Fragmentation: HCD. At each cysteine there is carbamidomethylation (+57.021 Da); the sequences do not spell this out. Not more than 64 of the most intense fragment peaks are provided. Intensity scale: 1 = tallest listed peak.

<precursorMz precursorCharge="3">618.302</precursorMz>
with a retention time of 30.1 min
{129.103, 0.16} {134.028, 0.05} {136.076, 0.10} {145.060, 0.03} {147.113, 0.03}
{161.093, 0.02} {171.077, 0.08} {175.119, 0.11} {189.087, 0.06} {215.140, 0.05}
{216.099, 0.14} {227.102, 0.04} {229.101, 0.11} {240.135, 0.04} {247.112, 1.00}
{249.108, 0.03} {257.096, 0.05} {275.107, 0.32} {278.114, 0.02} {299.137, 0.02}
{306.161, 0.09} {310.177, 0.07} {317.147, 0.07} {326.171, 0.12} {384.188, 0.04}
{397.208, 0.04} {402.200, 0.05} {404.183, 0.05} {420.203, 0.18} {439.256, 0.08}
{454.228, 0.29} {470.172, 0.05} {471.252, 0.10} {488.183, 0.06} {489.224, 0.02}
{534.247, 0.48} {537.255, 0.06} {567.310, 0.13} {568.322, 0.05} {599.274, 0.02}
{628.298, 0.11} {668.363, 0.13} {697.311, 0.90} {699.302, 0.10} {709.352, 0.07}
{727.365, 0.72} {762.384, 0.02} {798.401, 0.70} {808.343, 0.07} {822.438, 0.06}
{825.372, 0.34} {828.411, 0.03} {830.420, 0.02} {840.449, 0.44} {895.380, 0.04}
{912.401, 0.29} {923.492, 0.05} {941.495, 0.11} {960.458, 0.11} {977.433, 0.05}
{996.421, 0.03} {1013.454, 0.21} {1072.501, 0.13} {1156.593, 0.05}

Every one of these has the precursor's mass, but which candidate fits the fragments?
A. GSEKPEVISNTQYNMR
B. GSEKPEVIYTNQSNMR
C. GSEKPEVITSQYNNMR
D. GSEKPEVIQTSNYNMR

(C)

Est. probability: 99%
Assigned peaks: 697.311 [y5] | 727.365 [b7] | 534.247 [y4] | 840.449 [b8] | 825.372 [y6] | 912.401 [y7] | 1013.454 [y8] | 420.203 [y3] | 216.099 [SQ internal] | 326.171 [PEV internal] | 175.119 [y1] | 628.298 [b6] | 941.495 [b9] | 136.076 [Imm-Y] | 471.252 [b9^2] | 306.161 [y2] | 439.256 [PEVI internal] | 171.077 [TS-H2O internal] | 808.343 [y6-NH3] | 709.352 [b7-H2O] | 317.147 [TSQ internal] | 189.087 [TS internal] | 822.438 [b8-H2O] | 215.140 [IT internal] | 1156.593 [b11] | 923.492 [b9-H2O] | 402.200 [b4] | 895.380 [y7-NH3] | 384.188 [b4-H2O] | 227.102 [PE internal] | 145.060 [b2] | 996.421 [y8-NH3] | 278.114 [YN internal] | 161.093 [TS-CO internal] | 299.137 [TSQ-H2O internal]